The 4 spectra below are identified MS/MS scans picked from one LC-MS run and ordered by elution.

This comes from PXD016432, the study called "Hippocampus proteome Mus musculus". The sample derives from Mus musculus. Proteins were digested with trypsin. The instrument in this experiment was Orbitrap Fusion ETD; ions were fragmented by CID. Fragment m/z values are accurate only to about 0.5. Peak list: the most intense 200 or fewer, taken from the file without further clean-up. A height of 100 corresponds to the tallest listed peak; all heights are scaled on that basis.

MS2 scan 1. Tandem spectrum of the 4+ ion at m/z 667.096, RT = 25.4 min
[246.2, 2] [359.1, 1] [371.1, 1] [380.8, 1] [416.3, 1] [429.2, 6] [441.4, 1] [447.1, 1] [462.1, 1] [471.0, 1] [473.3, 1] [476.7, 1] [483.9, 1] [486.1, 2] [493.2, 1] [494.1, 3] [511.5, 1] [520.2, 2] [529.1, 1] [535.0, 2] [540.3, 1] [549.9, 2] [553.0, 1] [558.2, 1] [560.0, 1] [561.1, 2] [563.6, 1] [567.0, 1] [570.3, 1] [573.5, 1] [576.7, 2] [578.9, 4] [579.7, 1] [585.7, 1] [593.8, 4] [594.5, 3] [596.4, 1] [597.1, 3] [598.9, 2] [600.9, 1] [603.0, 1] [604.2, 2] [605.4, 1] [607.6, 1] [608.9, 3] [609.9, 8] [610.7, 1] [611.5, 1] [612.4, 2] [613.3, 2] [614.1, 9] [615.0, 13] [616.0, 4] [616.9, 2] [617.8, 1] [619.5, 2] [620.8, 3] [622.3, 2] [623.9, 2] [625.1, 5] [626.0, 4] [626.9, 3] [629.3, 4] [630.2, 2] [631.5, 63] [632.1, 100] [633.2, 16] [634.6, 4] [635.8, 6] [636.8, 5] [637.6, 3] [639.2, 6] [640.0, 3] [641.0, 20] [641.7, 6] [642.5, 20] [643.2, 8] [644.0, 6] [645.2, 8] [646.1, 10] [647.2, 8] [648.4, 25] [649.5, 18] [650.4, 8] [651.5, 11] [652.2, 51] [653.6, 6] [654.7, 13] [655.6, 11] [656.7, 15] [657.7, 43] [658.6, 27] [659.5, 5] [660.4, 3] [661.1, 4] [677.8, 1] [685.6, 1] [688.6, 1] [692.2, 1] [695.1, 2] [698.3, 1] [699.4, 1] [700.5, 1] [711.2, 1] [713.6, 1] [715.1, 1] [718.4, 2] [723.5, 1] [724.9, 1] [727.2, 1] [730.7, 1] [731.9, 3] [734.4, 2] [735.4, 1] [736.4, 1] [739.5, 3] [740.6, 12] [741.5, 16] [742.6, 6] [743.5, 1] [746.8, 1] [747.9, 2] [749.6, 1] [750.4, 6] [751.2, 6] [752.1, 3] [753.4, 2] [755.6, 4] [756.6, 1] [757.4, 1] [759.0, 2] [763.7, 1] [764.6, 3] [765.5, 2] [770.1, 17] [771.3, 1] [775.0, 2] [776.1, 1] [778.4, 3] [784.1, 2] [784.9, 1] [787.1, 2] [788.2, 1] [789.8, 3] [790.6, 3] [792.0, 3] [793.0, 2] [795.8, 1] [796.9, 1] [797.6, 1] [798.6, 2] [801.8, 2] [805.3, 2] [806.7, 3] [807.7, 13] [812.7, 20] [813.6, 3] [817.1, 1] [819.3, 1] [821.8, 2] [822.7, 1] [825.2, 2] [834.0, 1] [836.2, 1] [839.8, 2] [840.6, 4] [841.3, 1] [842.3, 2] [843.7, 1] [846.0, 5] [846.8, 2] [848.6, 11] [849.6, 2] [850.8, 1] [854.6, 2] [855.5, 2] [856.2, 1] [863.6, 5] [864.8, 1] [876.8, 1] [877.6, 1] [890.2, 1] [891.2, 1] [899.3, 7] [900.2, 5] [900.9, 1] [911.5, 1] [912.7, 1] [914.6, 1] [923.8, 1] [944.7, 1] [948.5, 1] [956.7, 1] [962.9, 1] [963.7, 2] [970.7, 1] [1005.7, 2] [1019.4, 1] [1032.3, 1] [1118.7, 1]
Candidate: TEKGPVETKSEPPESEAKPAPTEVK
P(correct): 99%
Next best: none close
Formula: C115H189N29O43
Matched peaks: 612.4 b6, 740.6 y14^2, 741.5 y7 or b7, 770.1 y22^3, 807.7 b23^3, 812.7 y23^3, 842.3 b8, 848.6 y16^2

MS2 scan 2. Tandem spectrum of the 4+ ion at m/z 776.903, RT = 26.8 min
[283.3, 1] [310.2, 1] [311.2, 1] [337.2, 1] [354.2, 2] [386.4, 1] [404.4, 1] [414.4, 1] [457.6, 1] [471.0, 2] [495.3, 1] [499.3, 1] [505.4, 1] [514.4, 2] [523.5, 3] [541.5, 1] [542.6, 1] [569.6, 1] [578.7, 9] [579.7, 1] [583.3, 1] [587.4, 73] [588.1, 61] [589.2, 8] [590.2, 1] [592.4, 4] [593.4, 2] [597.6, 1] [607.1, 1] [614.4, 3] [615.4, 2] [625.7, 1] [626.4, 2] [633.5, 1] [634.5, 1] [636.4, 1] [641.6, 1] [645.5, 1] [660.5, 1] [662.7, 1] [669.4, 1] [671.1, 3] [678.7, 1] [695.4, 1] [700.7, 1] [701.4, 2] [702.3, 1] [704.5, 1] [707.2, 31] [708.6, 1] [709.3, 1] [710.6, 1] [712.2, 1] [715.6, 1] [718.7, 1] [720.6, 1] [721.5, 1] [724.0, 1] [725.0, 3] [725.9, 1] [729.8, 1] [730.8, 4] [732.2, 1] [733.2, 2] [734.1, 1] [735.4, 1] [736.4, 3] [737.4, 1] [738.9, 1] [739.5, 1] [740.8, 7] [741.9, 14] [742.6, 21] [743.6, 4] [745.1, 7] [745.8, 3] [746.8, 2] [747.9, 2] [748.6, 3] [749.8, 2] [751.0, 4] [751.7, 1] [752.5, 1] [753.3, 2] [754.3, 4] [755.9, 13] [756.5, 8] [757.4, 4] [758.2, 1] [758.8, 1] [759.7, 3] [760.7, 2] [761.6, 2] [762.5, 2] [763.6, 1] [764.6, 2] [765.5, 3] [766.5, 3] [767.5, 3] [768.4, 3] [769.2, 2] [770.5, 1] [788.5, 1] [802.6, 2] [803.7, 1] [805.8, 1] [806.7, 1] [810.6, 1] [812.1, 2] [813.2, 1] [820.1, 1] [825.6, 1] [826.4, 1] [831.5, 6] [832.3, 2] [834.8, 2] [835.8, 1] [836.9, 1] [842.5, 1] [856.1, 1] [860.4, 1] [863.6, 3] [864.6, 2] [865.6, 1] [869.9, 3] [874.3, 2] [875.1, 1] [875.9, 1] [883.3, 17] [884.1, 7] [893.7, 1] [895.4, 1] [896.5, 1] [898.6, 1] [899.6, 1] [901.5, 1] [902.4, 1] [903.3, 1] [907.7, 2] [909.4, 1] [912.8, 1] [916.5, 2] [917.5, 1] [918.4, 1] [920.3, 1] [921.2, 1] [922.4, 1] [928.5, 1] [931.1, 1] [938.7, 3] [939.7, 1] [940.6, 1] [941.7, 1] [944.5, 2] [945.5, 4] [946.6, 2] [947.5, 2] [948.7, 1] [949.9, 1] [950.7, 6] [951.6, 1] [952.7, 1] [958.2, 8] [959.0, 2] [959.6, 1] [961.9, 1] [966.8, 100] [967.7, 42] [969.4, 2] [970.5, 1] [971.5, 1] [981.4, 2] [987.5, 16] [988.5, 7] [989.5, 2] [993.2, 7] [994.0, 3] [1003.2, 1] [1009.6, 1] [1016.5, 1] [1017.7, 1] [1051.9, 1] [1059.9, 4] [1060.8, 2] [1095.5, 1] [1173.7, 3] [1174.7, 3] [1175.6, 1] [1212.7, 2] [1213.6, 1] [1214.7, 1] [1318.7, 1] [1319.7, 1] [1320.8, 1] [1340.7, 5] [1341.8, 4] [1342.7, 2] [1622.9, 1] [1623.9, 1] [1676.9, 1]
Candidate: KQELDSSQAPQQPGKPPDPGRPPQHGLSK
P(correct): 99%
Next best: none close
Formula: C133H214N42O44
Matched peaks: 587.4 y11^2, 614.4 b5, 741.9 y14^2, 766.5 y7, 812.1 b15^2, 863.6 y8, 864.6 y8 M+1, 883.3 y17^2, 916.5 b8, 917.5 b8 M+1, 958.2 b27^3 or b18-NH3^2, 966.8 b18^2, 987.5 b9, 988.5 b9 M+1, 1059.9 y20^2, 1173.7 y11, 1174.7 y11 M+1, 1340.7 b12, 1341.8 b12 M+1

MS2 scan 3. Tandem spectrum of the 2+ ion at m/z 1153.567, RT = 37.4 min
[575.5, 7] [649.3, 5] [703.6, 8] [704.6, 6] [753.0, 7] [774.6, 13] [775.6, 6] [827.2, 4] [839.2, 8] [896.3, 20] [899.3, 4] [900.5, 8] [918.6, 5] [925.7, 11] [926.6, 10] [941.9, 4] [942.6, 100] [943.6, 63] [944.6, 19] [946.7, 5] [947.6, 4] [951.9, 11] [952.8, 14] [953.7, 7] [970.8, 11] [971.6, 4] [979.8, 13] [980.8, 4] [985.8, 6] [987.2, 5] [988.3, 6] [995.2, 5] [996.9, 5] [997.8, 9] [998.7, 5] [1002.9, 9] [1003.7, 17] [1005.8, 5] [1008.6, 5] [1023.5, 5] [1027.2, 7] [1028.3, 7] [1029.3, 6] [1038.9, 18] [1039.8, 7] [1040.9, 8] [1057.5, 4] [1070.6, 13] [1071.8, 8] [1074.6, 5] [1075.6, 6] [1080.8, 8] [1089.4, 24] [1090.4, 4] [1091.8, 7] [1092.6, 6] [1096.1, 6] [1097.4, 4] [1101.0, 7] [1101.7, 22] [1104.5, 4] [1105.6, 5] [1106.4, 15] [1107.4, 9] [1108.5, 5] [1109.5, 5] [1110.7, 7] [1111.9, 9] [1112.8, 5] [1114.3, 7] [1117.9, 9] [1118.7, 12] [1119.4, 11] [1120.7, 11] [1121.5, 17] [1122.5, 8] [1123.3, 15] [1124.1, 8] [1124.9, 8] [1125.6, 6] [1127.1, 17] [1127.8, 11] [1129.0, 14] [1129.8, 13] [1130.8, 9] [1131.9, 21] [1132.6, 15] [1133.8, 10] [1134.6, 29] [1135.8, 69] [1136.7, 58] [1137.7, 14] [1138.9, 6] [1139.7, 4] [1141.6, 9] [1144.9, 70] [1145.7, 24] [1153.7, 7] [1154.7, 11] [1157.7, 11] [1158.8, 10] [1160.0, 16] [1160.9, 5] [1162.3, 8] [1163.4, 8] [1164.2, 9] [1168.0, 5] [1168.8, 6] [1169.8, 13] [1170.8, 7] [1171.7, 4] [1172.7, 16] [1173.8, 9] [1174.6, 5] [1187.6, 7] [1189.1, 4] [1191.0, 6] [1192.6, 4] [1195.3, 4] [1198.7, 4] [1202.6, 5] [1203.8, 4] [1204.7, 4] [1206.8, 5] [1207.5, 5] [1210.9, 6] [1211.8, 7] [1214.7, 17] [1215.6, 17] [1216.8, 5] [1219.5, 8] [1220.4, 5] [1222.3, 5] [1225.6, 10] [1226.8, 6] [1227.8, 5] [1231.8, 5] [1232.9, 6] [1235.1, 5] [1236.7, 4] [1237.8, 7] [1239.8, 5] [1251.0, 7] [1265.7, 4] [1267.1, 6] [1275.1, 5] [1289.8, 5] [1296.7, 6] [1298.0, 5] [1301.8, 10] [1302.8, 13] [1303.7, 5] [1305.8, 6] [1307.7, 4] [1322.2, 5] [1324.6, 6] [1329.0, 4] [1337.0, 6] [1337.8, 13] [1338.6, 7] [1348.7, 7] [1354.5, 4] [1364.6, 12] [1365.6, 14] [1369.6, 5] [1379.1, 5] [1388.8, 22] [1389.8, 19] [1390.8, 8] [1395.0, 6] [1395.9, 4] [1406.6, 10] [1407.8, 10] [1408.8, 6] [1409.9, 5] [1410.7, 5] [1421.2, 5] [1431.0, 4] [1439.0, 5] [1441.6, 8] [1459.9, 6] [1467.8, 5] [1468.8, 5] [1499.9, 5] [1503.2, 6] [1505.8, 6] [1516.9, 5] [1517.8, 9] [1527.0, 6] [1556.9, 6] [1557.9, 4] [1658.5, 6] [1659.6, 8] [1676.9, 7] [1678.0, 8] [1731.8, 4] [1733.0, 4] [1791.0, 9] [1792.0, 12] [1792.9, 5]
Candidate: ETATLNC[Carbamidomethyl]QSSGSKPAAQLTWR
P(correct): 99%
Next best: none close
Formula: C96H156N30O34S
Matched peaks: 575.5 y4, 703.6 y5, 774.6 y6, 775.6 y6 M+1, 900.5 b8-H2O, 918.6 b8, 942.6 y8, 943.6 y8 M+1, 952.8 y17^2, 1038.9 y19^2, 1070.6 y9, 1071.8 y9 M+1, 1144.9 p-H2O^2, 1157.7 y10, 1214.7 y11, 1215.6 y11 M+1, 1219.5 b12-NH3, 1220.4 b12-NH3 M+1, 1301.8 y12, 1364.6 b13, 1388.8 y13, 1389.8 y13 M+1, 1516.9 y14, 1676.9 y15, 1678.0 y15 M+1, 1731.8 b17, 1733.0 b17 M+1, 1791.0 y16, 1792.0 y16 M+1

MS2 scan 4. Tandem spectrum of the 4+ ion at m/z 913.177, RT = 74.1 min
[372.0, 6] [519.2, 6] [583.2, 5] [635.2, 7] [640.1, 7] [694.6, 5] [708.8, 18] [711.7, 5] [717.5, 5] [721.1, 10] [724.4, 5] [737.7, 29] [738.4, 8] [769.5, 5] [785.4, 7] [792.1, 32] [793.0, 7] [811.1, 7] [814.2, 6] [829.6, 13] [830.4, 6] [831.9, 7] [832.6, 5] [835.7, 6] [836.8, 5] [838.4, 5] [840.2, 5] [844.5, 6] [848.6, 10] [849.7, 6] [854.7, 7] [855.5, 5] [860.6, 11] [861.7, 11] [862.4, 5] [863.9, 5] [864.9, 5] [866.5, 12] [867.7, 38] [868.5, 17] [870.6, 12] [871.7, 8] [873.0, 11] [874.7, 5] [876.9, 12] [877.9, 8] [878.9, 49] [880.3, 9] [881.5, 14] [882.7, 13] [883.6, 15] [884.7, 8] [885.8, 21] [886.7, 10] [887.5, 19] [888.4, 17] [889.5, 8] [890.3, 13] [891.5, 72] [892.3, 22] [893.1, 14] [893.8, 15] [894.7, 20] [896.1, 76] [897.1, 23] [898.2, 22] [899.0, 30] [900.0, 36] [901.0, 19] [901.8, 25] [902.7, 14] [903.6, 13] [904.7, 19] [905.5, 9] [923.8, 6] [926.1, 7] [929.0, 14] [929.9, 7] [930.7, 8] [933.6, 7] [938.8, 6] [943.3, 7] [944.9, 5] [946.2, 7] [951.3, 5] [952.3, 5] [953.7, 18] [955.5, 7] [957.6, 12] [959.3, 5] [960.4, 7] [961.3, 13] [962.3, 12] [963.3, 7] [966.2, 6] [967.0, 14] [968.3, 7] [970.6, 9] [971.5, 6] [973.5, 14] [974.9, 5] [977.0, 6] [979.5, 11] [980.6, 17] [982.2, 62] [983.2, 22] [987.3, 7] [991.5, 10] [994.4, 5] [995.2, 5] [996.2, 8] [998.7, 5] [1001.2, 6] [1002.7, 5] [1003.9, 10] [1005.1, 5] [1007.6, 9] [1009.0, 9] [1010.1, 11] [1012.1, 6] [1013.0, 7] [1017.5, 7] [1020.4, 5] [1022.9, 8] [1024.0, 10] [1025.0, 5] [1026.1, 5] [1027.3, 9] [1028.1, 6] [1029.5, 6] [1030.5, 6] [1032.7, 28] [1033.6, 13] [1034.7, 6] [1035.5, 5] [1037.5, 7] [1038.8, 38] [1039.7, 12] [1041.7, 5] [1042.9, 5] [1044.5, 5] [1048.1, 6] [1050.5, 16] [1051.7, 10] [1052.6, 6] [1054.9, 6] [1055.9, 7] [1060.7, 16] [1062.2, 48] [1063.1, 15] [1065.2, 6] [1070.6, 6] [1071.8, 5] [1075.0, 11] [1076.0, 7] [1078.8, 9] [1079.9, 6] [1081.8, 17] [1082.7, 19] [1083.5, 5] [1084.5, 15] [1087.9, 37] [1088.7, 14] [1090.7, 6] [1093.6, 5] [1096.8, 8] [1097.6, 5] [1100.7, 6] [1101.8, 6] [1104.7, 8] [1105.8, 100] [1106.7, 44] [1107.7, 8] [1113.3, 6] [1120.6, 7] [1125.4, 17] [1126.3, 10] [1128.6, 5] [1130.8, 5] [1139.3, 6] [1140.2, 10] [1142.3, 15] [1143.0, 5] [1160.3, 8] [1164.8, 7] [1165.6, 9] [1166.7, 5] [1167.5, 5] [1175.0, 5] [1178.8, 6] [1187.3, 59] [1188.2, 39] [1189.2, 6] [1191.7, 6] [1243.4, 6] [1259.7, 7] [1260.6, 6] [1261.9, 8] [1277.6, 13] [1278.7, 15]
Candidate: EFIFSELLANLYSC[Carbamidomethyl]GDQNTLMEESAEQAQRR
P(correct): 98%
Next best: none close
Formula: C155H241N43O55S2
Matched peaks: 792.1 y20^3, 866.5 b7, 867.7 y22^3, 873.0 b15^2, 891.5 y23^3, 896.1 y15^2, 953.7 y16^2, 979.5 b8, 982.2 y17^2, 1038.8 y27^3, 1050.5 b9, 1062.2 y18^2, 1087.9 y28^3, 1105.8 y19^2, 1187.3 y20^2, 1277.6 b11